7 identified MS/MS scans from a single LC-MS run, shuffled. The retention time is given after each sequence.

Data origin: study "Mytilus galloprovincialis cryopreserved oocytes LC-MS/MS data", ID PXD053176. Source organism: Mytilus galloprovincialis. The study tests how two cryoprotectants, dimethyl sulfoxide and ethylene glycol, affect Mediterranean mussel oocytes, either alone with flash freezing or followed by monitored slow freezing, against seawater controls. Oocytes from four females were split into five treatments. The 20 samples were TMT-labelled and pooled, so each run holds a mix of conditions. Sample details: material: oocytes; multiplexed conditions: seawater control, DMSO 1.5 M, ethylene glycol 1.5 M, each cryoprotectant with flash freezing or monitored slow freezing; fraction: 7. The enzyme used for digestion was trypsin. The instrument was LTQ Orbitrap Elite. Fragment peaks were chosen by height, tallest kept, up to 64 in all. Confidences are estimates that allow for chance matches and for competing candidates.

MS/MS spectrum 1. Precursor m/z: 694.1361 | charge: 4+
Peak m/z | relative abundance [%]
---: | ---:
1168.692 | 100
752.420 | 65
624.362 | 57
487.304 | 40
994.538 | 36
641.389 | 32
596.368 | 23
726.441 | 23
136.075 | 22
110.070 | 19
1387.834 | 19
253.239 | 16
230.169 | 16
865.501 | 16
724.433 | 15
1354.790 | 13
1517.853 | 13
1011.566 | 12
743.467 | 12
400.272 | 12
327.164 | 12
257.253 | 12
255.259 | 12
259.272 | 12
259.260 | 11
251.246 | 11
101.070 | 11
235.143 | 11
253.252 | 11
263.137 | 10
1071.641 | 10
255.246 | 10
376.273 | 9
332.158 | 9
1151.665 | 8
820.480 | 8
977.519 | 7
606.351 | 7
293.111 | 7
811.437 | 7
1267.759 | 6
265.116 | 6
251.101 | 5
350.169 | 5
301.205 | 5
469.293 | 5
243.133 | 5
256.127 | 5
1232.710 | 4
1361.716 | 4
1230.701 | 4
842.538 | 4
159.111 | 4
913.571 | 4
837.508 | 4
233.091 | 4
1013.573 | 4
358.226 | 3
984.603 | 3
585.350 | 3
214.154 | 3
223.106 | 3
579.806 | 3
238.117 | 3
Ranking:
* (+229.16)-AVSHQLEYVYSVPSAAVPNRK(+229.16), probability 99%
Identified fragments:
101.070 immonium Q
110.070 immonium H
136.075 immonium Y
223.106 int YS-CO
230.169 cleaved tag
233.091 int YS-H2O
235.143 int YV-CO
238.117 int PSA-H2O
243.133 int LE
251.101 int YS
256.127 int PSA
263.137 int YV
265.116 int EY-CO
293.111 int EY
301.205 b1+
327.164 int PSAA
332.158 int VYS-H2O
350.169 int VYS
376.273 y1+
400.272 b2+
469.293 b3-H2O+
487.304 b3+
596.368 a4+
606.351 b4-H2O+
624.362 b4+
726.441 y4-NH3+
743.467 y4+
752.420 b5+
837.508 a6+
842.538 y5+
865.501 b6+
913.571 y6+
977.519 b7-NH3+
984.603 y7+
994.538 b7+
1011.566 y16++
1071.641 y8+
1151.665 y9-NH3+
1168.692 y9+
1267.759 y10+
1354.790 y11+
1517.853 y12+
Eluted at 106.5 min

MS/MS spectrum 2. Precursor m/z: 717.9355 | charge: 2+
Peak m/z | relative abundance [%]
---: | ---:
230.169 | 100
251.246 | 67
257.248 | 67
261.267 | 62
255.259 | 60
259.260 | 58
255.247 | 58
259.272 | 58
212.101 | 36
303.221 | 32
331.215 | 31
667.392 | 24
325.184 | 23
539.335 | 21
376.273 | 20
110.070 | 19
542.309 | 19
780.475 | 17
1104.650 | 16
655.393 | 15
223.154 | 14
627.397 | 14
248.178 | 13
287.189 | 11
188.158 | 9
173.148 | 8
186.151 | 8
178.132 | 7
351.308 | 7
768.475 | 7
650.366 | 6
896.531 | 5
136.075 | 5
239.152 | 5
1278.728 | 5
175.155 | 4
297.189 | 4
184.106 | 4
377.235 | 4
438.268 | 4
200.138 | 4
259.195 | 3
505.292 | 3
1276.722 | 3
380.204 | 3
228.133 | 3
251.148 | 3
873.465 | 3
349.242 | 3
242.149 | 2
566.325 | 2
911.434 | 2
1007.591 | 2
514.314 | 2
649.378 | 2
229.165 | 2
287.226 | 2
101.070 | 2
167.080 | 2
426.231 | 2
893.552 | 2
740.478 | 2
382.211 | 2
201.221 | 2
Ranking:
* (+229.16)-TPNIIQYK(+229.16), probability 99%
Identified fragments:
101.070 immonium Q
136.075 immonium Y
230.169 cleaved tag
303.221 a1+
325.184 int PNI
331.215 b1+
376.273 y1+
438.268 int PNII
514.314 a3+
539.335 y2+
542.309 b3+
566.325 int PNIIQ
627.397 a4+
649.378 y3-H2O+
650.366 y3-NH3+
655.393 b4+
667.392 y3+
740.478 a5+
768.475 b5+
780.475 y4+
893.552 y5+
896.531 b6+
1007.591 y6+
1104.650 y7+
Eluted at 108.1 min

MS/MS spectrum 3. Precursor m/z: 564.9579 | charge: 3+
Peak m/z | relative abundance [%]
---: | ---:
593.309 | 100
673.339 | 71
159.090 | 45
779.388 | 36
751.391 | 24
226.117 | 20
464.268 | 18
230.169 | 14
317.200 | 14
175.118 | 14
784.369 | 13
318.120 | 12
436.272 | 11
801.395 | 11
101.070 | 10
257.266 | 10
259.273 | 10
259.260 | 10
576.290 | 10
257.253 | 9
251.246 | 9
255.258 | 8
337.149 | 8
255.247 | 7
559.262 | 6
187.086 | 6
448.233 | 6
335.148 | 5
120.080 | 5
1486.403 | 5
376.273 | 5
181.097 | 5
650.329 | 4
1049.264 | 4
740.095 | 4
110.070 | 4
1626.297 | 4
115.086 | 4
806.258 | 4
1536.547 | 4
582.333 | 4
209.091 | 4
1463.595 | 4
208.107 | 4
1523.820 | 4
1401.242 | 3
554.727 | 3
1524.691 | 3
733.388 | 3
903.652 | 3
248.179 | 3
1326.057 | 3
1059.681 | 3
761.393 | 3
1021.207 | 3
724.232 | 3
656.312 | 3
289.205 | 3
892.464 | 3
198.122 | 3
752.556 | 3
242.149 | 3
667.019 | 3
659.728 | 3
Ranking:
* (+229.16)-SFEWIQPQIC(+57.02)R, probability 99%
Identified fragments:
101.070 immonium Q
120.080 immonium F
159.090 immonium W
175.118 y1+
198.122 int QP-CO
226.117 int QP
230.169 cleaved tag
242.149 int IQ
289.205 a1+
317.200 b1+
318.120 y2-NH3+
335.148 y2+
436.272 a2+
448.233 y3+
464.268 b2+
559.262 y4-NH3+
576.290 y4+
593.309 b3+
656.312 y5-NH3+
673.339 y5+
751.391 a4+
779.388 b4+
784.369 y6-NH3+
801.395 y6+
892.464 b5+
Eluted at 138.7 min

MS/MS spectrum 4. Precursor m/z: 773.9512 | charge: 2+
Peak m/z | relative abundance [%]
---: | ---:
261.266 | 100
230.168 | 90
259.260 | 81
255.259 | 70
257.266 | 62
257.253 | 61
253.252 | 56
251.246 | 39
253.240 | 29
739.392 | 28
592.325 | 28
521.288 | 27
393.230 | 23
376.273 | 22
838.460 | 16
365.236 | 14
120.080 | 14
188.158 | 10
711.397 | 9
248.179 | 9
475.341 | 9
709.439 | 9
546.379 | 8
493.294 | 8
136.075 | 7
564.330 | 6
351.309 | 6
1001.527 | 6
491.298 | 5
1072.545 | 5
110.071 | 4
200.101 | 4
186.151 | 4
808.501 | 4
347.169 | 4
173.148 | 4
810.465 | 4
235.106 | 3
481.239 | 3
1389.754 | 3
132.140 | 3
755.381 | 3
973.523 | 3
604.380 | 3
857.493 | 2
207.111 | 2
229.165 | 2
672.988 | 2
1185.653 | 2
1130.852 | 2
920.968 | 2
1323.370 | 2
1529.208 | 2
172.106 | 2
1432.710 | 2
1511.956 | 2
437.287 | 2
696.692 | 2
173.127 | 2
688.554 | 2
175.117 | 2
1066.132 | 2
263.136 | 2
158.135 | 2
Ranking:
* (+229.16)-YQAFVYAVK(+229.16), probability 99%
Identified fragments:
120.080 immonium F
136.075 immonium Y
230.168 cleaved tag
347.169 int QAF
365.236 a1+
376.273 y1+
393.230 b1+
475.341 y2+
481.239 int AFVY
493.294 a2+
521.288 b2+
546.379 y3+
564.330 a3+
592.325 b3+
709.439 y4+
711.397 a4+
739.392 b4+
808.501 y5+
810.465 a5+
838.460 b5+
973.523 a6+
1001.527 b6+
Eluted at 131.6 min

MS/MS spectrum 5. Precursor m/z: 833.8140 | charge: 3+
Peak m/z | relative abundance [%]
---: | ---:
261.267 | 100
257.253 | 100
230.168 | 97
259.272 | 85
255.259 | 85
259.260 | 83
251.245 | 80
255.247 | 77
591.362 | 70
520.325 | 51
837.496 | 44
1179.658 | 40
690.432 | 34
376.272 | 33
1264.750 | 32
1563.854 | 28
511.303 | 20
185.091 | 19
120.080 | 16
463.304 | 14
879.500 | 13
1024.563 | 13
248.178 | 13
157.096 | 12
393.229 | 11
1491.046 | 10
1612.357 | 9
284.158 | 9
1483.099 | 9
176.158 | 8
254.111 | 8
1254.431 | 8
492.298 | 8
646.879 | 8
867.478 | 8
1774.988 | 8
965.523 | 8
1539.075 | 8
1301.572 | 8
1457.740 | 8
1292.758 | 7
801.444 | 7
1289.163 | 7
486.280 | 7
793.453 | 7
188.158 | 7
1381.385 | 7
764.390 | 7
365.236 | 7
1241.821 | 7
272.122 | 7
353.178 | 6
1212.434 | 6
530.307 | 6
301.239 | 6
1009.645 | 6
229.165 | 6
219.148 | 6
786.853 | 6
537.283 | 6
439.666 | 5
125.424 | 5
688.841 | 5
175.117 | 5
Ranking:
* (+229.16)-YVK(+229.16)GDTGISPSVFVAGSK(+229.16), probability 99%
Identified fragments:
120.080 immonium F
230.168 cleaved tag
254.111 int SPS-H2O
272.122 int SPS
284.158 int PSV
365.236 a1+
376.272 y1+
393.229 b1+
463.304 y2+
492.298 b2+
511.303 b5++
520.325 y3+
530.307 int K(+229.16)GD
591.362 y4+
646.879 b8++
690.432 y5+
837.496 y6+
1179.658 b7+
1264.750 a8+
1292.758 b8+
1563.854 b11+
Eluted at 123.5 min

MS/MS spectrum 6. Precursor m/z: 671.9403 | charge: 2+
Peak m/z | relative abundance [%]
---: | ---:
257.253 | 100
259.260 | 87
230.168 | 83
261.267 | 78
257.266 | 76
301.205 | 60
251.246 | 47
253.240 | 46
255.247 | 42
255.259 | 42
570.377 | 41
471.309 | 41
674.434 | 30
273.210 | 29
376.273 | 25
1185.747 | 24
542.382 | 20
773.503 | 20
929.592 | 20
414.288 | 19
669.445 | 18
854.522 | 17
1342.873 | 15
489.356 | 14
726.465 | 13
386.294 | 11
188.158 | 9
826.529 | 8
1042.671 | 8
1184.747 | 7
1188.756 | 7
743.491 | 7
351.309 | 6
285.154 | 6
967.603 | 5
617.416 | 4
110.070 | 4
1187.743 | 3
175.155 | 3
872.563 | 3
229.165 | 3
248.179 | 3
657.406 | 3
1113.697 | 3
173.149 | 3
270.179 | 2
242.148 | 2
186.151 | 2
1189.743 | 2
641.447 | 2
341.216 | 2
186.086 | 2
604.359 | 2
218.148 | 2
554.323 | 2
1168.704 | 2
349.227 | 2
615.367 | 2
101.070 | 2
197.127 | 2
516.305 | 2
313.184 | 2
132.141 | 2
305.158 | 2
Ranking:
* (+229.16)-AIGVVGQIK(+229.16), probability 99%
Identified fragments:
101.070 immonium Q
230.168 cleaved tag
270.179 int IGV
273.210 a1+
285.154 int VGQ
301.205 b1+
313.184 int GVVG
376.273 y1+
386.294 a2+
414.288 b2+
471.309 b3+
489.356 y2+
542.382 a4+
570.377 b4+
617.416 y3+
641.447 a5+
657.406 y4-NH3+
669.445 b5+
674.434 y4+
726.465 b6+
773.503 y5+
826.529 a7+
854.522 b7+
872.563 y6+
929.592 y7+
967.603 b8+
1042.671 y8+
1342.873 prec+
Eluted at 109.5 min

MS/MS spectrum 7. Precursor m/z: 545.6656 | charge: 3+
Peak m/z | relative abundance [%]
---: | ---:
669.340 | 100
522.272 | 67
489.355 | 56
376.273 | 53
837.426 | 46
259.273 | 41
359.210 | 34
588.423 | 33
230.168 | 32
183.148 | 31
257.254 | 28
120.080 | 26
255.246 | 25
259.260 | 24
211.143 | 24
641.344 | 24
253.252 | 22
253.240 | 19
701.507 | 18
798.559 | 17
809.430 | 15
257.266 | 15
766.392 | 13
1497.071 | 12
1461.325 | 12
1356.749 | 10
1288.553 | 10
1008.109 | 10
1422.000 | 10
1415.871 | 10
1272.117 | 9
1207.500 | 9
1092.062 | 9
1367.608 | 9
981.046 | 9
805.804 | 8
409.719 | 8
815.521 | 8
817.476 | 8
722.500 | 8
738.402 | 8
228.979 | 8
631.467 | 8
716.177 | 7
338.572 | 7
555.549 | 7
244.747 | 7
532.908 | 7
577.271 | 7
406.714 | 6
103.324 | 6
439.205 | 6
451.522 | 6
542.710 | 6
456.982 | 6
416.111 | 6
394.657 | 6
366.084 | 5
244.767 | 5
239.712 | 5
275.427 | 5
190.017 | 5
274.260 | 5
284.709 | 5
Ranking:
* (+229.16)-EYFPAPLVLK(+229.16), probability 99%
Identified fragments:
120.080 immonium F
183.148 int PL-CO
211.143 int PL
230.168 cleaved tag
359.210 b1+
376.273 y1+
489.355 y2+
522.272 b2+
588.423 y3+
641.344 a3+
669.340 b3+
701.507 y4+
738.402 a4+
766.392 b4+
798.559 y5+
809.430 a5+
837.426 b5+
Eluted at 155.3 min